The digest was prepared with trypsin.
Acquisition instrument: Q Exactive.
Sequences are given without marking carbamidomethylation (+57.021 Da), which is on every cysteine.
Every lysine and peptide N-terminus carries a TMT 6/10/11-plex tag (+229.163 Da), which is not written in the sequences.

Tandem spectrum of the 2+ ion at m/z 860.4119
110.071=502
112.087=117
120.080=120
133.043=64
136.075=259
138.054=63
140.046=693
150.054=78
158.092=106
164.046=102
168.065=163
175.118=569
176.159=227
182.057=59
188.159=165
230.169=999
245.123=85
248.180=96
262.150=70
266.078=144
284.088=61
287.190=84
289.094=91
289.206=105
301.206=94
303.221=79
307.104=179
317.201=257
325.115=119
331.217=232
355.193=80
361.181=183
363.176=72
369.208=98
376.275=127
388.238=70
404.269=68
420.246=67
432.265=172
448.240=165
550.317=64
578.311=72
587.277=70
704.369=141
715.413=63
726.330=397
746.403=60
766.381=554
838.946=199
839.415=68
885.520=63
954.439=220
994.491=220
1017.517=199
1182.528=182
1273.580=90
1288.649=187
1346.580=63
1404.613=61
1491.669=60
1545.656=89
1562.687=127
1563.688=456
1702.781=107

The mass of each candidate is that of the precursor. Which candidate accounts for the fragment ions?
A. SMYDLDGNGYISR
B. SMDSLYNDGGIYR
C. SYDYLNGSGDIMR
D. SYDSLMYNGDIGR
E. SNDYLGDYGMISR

Answer: A
Matched b and y fragment ions: 10 for A, 3 for B, 2 for C, 2 for D and 3 for E.

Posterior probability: 0.99
Assignments:
112.09 imm R-NH3
136.08 imm Y
158.09 y1-NH3
175.12 y1
230.17 whole tag
245.12 y2-NH3
262.15 y2
289.21 a1
317.20 b1
420.25 a2
448.24 b2
726.33 b4
766.38 y7
839.42 b5
954.44 b6
994.49 y9
1182.53 b9